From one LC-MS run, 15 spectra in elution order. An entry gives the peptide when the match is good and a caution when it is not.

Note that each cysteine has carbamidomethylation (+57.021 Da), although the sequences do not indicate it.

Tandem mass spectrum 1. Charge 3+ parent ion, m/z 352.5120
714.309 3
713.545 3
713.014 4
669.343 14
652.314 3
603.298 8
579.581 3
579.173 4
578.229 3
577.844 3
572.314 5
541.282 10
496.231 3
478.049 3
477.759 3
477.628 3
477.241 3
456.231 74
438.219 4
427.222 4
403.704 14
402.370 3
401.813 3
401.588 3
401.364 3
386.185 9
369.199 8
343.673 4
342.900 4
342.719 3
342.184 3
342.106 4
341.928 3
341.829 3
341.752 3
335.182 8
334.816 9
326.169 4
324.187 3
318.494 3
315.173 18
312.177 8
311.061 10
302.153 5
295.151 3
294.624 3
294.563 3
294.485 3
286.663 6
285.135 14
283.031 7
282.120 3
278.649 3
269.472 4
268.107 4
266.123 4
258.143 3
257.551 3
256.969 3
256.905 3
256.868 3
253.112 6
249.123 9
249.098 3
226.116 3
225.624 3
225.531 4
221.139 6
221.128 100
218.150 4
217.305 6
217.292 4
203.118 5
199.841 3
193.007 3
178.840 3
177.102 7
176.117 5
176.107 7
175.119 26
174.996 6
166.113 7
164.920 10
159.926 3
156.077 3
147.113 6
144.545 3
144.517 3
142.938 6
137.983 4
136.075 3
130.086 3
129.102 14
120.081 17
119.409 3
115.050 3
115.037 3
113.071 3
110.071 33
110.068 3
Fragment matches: none made
Hits: no peptide assigned
Measured neutral mass: 1054.514 Da

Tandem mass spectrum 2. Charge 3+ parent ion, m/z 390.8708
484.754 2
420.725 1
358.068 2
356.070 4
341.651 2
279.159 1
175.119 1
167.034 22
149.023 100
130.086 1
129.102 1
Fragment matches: y1 175.12 | y7^2 420.73 | y8^2 484.75
Hits:
* TTQTSHRPSR - good
Theoretical neutral mass: 1169.5901 Da; Mass error: +0.4 ppm; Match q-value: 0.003; Measured neutral mass: 1169.591 Da; Order taken from the database: T4-S9

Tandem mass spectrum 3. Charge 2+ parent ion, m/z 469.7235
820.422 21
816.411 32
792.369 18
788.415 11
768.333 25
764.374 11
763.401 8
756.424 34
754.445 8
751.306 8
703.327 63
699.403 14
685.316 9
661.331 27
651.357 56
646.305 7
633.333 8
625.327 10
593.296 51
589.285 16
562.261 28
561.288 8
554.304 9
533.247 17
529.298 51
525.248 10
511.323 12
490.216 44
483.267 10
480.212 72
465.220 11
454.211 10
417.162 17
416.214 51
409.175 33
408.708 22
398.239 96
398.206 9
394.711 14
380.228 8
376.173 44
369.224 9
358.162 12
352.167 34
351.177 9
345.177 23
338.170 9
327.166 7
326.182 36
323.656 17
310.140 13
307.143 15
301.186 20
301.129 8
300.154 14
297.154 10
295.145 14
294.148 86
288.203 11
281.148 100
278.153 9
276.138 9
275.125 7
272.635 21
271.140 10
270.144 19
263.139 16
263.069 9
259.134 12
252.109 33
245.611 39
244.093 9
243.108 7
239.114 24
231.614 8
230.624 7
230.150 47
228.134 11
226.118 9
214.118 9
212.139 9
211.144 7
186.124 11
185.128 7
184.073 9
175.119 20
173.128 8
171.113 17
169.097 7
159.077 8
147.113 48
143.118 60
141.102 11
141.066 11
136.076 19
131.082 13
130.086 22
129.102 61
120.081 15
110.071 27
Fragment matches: immonium F 120.08 | y1-18 129.10 | y1-17 130.09 | a2 143.12 | y1 147.11 | b2 171.11 | y2 307.14 | y3 454.21 | y4 525.25 | y6-17 751.31 | y6 768.33
Hits:
* AVNEAFCK - fair
Measured neutral mass: 937.432 Da
Looks chimeric with: THHNVGGLLADM(+15.99)K, 3+, precursor 470.24. Ions: b2 239.11 | y2 294.15 | b3 376.17 | y3 409.18 | y4 480.21 | b4 490.22 | b5 589.29 | y5 593.30 | b6 646.31 | b7 703.33 | y7 763.40 | b8 816.41 | y8 820.42

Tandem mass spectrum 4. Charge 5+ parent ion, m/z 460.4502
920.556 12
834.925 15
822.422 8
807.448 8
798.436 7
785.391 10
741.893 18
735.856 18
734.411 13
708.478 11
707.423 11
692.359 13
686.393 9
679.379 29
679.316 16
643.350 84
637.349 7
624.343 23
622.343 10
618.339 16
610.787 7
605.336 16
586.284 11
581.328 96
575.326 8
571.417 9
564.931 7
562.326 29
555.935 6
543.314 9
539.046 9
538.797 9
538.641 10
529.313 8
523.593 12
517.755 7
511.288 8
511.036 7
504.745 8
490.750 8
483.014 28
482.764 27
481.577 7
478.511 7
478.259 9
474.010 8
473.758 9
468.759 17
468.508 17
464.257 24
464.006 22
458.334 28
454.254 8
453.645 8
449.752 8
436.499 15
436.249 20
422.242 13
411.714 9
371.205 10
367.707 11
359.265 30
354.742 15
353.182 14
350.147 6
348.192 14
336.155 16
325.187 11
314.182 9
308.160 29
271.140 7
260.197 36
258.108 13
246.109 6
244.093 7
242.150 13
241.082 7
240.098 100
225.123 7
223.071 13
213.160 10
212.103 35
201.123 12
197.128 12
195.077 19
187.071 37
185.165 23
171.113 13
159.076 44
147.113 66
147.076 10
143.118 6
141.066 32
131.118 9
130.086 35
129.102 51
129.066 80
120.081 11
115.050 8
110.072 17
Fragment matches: immonium H 110.07 | y1-18 129.10 | y1-17 130.09 | y1 147.11 | b2-18 240.10 | b2-17 241.08 | internal GEG 244.09 | b2 258.11 | y2 260.20 | internal HPD 350.15 | b3-18 353.18 | y6^2 354.74 | y3 359.27 | internal GAK(+114.04) 371.21 | y4 458.33 | y9^2 529.31 | y13^3 538.64 | y14^3 562.33 | y5 571.42 | y15^3 581.33 | y11^2 622.34 | y16^3 624.34 | y17^3 643.35 | y12^2 686.39 | y6 708.48 | y8 920.56
Hits:
* EQLGEGAK(+114.04)KGEHPDHLVVIK - good
* EQLGEGAKK(+114.04)GEHPDHLVVIK - speculative
The doubt is over which residue is modified.
Theoretical neutral mass: 2297.2128 Da; Mass error: +0.8 ppm; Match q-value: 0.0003; Measured neutral mass: 2297.215 Da; Order taken from the database: E1-Q2, G10-E11, P13-D14

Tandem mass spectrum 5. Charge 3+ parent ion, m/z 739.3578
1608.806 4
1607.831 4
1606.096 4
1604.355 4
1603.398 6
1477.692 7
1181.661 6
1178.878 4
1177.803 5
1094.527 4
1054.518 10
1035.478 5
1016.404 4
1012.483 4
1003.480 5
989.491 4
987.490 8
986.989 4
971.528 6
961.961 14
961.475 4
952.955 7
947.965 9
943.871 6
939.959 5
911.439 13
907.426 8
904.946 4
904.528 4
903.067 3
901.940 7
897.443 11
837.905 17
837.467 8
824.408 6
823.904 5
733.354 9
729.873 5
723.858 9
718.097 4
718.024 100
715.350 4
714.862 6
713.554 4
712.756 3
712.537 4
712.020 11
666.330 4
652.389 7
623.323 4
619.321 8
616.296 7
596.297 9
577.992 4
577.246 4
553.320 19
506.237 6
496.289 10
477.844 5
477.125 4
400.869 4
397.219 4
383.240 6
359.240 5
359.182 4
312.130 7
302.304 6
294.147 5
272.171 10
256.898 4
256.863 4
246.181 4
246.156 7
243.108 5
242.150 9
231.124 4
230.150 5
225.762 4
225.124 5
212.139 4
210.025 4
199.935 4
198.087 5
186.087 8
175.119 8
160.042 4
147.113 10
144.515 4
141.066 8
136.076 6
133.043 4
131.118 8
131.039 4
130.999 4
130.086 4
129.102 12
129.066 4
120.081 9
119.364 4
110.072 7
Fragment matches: immonium F 120.08 | y1-18 129.10 | y1-17 130.09 | immonium Y 136.08 | y1 147.11 | y2-64 230.15 | y2 294.15 | b10^2 596.30 | b13-17^2 715.35 | parent-64^3 718.02 | b13^2 723.86 | parent-18^3 733.35 | b15^2 837.91 | b8 907.43 | b16^2 911.44 | b17-18^2 952.96 | y9-64 961.48 | b17^2 961.96 | b9 1035.48
Hits:
* RGQVYSSEQRPGTPMFTM(+15.99)K - good
Theoretical neutral mass: 2215.0514 Da; Mass error: +0.1 ppm; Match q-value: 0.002; Measured neutral mass: 2215.052 Da; Order taken from the database: R1-E8, P11-T13, P14-M15

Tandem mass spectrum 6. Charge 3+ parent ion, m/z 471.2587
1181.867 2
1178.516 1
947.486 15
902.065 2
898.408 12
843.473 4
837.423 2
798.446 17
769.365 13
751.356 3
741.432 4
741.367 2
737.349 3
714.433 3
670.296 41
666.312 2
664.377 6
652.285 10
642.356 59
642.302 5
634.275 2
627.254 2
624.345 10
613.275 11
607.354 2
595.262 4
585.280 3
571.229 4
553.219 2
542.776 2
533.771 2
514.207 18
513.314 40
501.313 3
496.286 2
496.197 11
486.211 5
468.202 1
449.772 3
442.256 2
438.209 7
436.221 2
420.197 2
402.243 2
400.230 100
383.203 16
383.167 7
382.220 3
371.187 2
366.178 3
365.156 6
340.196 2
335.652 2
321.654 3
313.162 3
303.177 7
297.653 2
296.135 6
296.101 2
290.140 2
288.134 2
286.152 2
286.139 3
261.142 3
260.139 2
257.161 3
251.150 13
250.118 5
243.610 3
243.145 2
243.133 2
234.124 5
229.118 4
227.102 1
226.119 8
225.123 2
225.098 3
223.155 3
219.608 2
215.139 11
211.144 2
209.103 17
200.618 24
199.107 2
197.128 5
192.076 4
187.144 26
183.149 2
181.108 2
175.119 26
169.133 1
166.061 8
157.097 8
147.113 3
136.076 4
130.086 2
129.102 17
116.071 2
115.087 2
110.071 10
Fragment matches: immonium H 110.07 | y1-18 129.10 | y1-17 130.09 | y1 147.11 | a2 187.14 | b2-18 197.13 | b2 215.14 | y4 436.22 | y10-18^2 533.77 | y10^2 542.78 | y6 666.31 | y7 737.35 | y9 947.49
Hits:
* TIIHPLATESAMK - good
Theoretical neutral mass: 1410.7541 Da; Mass error: +0.1 ppm; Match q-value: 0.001; Measured neutral mass: 1410.754 Da; Order taken from the database: T1-I2, P5-L6, T8-E9, S10-M12
Looks chimeric with: AHSSMVGVELPQR, 3+, precursor 470.91. Ions: y1 175.12 | b2 209.10 | b3 296.14 | y2 303.18 | b4 383.17 | y3 400.23 | y4 513.31 | b5 514.21 | b6 613.28 | y5 642.36 | b7 670.30 | b8 769.37 | y7 798.45 | b9 898.41

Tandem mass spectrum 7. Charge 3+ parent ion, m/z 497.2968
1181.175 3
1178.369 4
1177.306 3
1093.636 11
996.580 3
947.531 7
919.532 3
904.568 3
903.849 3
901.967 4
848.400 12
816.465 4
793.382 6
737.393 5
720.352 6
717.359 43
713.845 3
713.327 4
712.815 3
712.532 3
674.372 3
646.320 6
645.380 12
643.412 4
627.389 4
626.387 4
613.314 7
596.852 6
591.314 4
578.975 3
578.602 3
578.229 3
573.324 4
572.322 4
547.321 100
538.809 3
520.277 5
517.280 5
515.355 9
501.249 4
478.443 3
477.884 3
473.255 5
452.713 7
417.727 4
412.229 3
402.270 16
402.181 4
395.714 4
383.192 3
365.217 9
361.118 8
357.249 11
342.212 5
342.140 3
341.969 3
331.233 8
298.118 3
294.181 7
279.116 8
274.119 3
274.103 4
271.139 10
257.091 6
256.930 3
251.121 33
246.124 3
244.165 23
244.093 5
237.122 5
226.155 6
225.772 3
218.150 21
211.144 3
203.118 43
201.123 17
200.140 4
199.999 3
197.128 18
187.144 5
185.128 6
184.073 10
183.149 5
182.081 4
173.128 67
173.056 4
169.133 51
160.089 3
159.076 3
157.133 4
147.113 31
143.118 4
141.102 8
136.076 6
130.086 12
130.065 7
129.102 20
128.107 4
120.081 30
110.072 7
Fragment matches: y1-18 129.10 | y1-17 130.09 | y1 147.11 | a2 173.13 | b2 201.12 | internal PVP 294.18 | y3 357.25 | y10-17^2 538.81 | y10^2 547.32 | y11^2 596.85 | y12^2 645.38 | y9 996.58 | y10 1093.64
Hits:
* SLPVPPRPSTTPIK - good
Theoretical neutral mass: 1488.8664 Da; Mass error: +1.4 ppm; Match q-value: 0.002; Measured neutral mass: 1488.869 Da; Order taken from the database: S1-L2, P6-T11, P12-I13

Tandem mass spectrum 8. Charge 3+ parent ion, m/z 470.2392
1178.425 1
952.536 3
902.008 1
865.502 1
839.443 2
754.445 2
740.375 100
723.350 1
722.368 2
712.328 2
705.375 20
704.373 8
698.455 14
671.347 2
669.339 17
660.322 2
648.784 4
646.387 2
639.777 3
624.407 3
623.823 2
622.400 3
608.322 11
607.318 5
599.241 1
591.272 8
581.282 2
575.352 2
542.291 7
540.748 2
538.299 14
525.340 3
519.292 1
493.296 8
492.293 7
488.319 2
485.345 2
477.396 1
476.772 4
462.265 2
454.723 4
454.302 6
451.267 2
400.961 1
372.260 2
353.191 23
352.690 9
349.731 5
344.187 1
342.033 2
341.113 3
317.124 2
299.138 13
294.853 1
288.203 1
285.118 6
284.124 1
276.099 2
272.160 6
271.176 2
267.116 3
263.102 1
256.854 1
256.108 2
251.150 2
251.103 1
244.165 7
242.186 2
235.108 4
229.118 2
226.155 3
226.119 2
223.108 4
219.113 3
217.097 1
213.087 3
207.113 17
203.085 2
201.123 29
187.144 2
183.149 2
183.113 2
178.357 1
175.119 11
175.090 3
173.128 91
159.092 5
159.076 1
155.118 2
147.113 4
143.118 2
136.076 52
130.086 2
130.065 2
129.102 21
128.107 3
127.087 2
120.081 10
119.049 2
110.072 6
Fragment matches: none made
Hits: no confident match
Measured neutral mass: 1407.696 Da

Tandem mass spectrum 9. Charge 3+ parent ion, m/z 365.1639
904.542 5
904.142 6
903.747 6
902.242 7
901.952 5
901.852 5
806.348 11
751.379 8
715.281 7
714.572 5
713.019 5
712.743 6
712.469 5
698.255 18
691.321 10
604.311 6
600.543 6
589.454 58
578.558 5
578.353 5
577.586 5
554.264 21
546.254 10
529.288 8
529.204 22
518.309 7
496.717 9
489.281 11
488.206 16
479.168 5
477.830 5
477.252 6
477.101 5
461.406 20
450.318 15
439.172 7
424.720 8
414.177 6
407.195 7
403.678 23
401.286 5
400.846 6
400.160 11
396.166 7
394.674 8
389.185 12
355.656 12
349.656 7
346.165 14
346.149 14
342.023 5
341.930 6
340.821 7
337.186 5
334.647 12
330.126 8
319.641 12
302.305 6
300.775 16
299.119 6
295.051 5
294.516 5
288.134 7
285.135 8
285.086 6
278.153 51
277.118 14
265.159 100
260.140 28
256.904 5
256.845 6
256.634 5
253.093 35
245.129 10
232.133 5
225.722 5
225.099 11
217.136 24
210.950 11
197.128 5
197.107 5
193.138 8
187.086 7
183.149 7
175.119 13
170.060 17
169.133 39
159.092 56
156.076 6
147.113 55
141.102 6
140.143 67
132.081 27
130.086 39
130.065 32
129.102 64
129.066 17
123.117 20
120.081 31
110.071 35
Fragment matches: immonium H 110.07 | immonium F 120.08 | y1-18 129.10 | y1-17 130.09 | y1 147.11 | immonium W 159.09 | a2 260.14 | y2 278.15 | b2 288.13 | y5^2 346.17 | y3-18 389.19 | y6-18^2 394.67 | internal HFE-18 396.17 | internal DHF 400.16 | y6^2 403.68 | y3 407.20 | internal HFE 414.18 | internal WDH 439.17 | y7-17^2 488.21 | y7^2 496.72 | internal DHFE 529.20 | y4 554.26 | y5 691.32 | y6 806.35
Hits:
* TWDHFEMK - firm
Theoretical neutral mass: 1092.4699 Da; Mass error: +0.0 ppm; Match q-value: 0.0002; Measured neutral mass: 1092.470 Da; Order taken from the database: none

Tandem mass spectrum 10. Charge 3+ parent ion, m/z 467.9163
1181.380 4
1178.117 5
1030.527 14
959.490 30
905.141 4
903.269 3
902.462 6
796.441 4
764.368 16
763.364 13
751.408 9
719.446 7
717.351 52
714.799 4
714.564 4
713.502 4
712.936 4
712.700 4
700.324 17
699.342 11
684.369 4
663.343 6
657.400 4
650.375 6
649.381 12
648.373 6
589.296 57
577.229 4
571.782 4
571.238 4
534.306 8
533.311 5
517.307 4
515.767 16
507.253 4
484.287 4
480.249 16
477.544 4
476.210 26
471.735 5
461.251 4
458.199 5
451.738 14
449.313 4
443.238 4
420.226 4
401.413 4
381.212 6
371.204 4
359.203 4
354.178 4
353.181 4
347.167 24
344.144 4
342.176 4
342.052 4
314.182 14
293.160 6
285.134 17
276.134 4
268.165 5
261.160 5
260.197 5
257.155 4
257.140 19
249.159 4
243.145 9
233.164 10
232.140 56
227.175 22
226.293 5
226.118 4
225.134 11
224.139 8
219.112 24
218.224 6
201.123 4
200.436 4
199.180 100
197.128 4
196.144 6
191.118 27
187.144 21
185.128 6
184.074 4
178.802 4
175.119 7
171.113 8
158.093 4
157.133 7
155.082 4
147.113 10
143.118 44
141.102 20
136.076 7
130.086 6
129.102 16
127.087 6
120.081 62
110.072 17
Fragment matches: none made
Hits: unidentified
Measured neutral mass: 1400.727 Da

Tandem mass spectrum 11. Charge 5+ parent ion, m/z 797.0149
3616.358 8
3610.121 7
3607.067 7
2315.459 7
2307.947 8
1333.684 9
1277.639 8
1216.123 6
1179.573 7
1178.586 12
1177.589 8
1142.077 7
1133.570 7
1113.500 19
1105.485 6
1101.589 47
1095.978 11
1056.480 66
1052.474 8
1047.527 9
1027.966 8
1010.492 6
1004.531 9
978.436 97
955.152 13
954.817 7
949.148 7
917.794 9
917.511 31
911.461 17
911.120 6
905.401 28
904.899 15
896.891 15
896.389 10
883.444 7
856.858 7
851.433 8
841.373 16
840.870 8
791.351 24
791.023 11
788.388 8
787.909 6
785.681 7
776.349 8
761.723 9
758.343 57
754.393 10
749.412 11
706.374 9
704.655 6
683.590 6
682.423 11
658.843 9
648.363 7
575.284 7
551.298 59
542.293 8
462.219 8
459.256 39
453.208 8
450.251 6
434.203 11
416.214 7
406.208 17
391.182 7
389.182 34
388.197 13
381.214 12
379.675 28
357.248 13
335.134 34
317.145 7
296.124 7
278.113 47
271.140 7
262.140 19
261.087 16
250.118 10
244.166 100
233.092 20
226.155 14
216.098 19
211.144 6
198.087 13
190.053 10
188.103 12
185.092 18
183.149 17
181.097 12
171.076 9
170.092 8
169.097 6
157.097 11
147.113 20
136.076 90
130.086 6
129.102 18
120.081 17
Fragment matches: y1-18 129.10 | y1-17 130.09 | y1 147.11 | a2 188.10 | b2-18 198.09 | b2 216.10 | b3-17 296.12 | y9-18^2 450.25 | y9^2 459.26 | y11-18^2 542.29 | y11^2 551.30 | y6 648.36 | y7 749.41 | y9 917.51 | y10 1004.53 | y11 1101.59
Hits:
* QSPITTLVESDNK(+114.04)EKNADKPSTPATLPSPATASTNKK - speculative
* QSPITTLVESDNKEK(+114.04)NADKPSTPATLPSPATASTNKK - speculative
* QSPITTLVESDNKEKNADK(+114.04)PSTPATLPSPATASTNKK - speculative
The doubt is over which residue is modified.
Measured neutral mass: 3980.038 Da

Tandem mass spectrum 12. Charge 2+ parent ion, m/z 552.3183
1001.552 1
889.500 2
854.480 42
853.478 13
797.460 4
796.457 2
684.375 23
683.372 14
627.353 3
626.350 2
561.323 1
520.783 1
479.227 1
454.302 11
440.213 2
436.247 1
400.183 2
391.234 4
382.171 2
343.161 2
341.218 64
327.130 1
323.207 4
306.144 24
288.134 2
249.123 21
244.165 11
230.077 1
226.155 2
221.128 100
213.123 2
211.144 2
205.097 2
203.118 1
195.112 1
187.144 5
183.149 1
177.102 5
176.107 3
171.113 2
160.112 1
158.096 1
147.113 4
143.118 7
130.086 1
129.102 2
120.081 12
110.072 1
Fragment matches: y1-18 129.10 | y1-17 130.09 | y1 147.11 | a2 187.14 | y8-18^2 436.25 | y8 889.50
Hits:
* TIQELTASLK - speculative
Measured neutral mass: 1102.622 Da
Looks chimeric with: TFGIGGDLPPK, 2+, precursor 551.30. Ions: y2 244.17 | b2 249.12 | b3 306.14 | y3 341.22 | y4 454.30 | y6 626.35 | y7 683.37 | y8 796.46 | y9 853.48

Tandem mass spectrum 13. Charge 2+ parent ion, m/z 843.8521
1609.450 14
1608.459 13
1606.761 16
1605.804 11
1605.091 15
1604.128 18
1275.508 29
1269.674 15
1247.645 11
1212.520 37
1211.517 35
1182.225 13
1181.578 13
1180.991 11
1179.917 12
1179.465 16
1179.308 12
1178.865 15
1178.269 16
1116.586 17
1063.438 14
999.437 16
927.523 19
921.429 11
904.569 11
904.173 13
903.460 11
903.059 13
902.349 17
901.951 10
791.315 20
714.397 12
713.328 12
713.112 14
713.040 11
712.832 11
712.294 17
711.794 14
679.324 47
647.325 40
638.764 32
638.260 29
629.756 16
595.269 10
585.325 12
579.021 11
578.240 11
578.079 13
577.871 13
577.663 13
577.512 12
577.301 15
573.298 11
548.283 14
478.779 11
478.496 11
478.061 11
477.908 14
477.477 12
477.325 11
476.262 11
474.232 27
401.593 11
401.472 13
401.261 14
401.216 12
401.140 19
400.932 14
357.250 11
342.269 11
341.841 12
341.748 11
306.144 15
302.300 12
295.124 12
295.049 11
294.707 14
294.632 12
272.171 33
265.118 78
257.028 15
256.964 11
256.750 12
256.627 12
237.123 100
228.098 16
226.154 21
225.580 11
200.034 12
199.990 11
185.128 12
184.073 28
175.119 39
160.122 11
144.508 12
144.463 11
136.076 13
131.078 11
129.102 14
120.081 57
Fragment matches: immonium F 120.08 | immonium Y 136.08 | y1 175.12 | a2 237.12 | b2 265.12 | y5-17 578.24 | y5 595.27 | y11^2 638.26 | y11^2+i 638.76 | y12^2 711.79 | y12^2+i 712.29 | y9-64 999.44 | y9 1063.44 | b10 1179.47 | y11-64 1211.52 | y11-64+i 1212.52 | y11 1275.51
Hits:
* TYFPDGYTM(+15.99)SMAMR - good
Theoretical neutral mass: 1685.6888 Da; Mass error: +0.5 ppm; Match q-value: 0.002; Measured neutral mass: 1685.690 Da; Order taken from the database: T1-Y2, P4-D5, G6-M9, M11-M13

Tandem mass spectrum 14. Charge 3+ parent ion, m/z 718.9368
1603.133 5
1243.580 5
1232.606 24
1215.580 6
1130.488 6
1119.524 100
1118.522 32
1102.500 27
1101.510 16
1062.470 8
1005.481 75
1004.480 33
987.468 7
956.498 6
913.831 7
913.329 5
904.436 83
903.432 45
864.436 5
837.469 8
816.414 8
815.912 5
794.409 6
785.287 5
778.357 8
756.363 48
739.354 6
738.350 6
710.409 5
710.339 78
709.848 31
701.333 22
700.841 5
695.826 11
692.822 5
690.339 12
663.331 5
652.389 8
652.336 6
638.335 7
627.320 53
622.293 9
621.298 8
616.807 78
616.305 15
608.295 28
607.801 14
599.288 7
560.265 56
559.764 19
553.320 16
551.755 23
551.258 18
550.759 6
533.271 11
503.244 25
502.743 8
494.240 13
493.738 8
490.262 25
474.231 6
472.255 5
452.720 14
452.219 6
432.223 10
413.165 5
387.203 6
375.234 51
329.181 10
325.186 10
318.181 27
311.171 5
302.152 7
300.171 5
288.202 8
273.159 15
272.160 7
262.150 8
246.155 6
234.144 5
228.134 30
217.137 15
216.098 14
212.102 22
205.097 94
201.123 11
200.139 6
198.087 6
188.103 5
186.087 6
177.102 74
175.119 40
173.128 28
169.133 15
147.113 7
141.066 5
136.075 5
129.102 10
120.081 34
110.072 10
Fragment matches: none made
Hits: no confident match
Measured neutral mass: 2153.789 Da

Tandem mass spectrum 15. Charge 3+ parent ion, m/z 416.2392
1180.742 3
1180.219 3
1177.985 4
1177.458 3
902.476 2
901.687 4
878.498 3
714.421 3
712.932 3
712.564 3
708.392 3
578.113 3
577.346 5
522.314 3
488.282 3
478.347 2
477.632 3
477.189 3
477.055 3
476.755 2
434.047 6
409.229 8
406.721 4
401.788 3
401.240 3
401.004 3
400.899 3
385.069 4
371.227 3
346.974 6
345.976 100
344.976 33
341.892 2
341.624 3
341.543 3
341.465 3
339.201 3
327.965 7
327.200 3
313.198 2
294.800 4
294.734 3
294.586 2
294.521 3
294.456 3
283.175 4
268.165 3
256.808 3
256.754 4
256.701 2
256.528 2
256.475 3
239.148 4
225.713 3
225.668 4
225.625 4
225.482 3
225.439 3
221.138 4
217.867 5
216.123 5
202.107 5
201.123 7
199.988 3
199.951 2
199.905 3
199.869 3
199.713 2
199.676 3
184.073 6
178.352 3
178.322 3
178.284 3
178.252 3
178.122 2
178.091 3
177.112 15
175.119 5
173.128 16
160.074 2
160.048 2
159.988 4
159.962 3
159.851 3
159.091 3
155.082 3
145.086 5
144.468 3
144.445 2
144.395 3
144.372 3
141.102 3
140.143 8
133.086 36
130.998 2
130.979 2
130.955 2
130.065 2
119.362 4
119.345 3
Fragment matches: immonium W 159.09 | a2 173.13 | y1 175.12 | b2 201.12 | y3 409.23 | y8^2 488.28 | y4 522.31 | y5 708.39 | y7 878.50
Hits:
* SLAPGLWLPHR - fair
Measured neutral mass: 1245.696 Da

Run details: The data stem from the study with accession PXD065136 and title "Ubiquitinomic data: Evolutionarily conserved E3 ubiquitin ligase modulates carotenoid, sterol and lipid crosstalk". The sample originates from Phaffia rhodozyma. Conditions of this sample: strain: CBS 6938; material: cells; time: 12 h culture; extract: K-ε-GG ubiquitin remnant peptide enrichment. Cleaved with trypsin. These are HCD spectra acquired on Q Exactive HF-X.